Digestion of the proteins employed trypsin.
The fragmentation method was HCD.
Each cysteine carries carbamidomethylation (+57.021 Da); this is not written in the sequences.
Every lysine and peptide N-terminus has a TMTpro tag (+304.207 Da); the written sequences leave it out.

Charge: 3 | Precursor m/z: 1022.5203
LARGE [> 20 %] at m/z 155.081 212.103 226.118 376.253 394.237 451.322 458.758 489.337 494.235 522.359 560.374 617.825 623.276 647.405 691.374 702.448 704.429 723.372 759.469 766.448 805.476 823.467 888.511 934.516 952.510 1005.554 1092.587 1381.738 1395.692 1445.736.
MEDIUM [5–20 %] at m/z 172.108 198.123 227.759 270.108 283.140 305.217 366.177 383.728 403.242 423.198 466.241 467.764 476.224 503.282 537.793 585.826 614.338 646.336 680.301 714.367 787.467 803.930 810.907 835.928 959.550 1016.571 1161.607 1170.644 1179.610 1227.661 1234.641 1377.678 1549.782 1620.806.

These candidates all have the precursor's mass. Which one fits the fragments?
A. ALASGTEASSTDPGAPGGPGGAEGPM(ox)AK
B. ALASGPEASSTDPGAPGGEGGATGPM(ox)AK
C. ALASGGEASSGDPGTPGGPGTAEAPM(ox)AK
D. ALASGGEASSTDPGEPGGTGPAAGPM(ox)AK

Choice A (ALASGTEASSTDPGAPGGPGGAEGPM(ox)AK). Matched ions (b and y): 25 for A, 10 for B, 9 for C and 10 for D.

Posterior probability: 99%
Peak identities: y(1) (451.322) | y(2) (522.359) | y(4) (766.448) | y(4) 2+ (383.728) | y(5) (823.467) | y(6) (952.510) | y(10) (1234.641) | y(10) 2+ (617.825) | y(11) 2+ (646.336) | y(13) (1445.736) | y(13) 2+ (723.372) | y(16) 2+ (835.928) | b(1) (376.253) | b(2) (489.337) | b(3) (560.374) | b(4) (647.405) | b(5) (704.429) | b(6) (805.476) | b(7) (934.516) | b(8) (1005.554) | b(9) (1092.587) | b(10) (1179.610) | b(12) (1395.692) | b(14) (1549.782) | b(15) (1620.806) | y(4)-CH4SO (702.448) | y(5)-CH4SO (759.469) | y(6)-CH4SO (888.511) | y(7)-CH4SO (959.550) | y(8)-CH4SO (1016.571) | y(10)-CH4SO (1170.644) | y(10)-CH4SO 2+ (585.826) | y(11)-CH4SO (1227.661) | y(11)-CH4SO 2+ (614.338) | y(13)-CH4SO (1381.738) | y(13)-CH4SO 2+ (691.374) | y(13)-H2O 2+ (714.367) | y(16)-CH4SO 2+ (803.930) | b(6)-H2O (787.467) | b(10)-H2O (1161.607) | b(12)-H2O (1377.678) | internal-PG (155.081) | internal-PGG (212.103) | internal-PGA (226.118) | internal-DPG (270.108) | internal-GAPG (283.140) | internal-PGGPG (366.177) | internal-PGGPGG (423.198) | cleaved tag (305.217)